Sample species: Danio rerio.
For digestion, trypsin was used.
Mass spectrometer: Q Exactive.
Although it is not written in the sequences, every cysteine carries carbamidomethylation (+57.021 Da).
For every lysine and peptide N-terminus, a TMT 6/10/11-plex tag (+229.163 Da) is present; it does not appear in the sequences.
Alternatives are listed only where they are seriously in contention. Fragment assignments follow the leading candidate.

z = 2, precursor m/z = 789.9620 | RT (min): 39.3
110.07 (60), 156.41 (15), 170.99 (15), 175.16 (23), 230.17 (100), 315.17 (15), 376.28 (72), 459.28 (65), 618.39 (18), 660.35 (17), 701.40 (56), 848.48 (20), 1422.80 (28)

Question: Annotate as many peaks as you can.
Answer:
230.17 cleaved tag
376.28 y(1)
459.28 b(2)
701.40 b(4)
848.48 b(5)

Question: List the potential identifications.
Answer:
1. TQLEFNQIK, near certain, 99%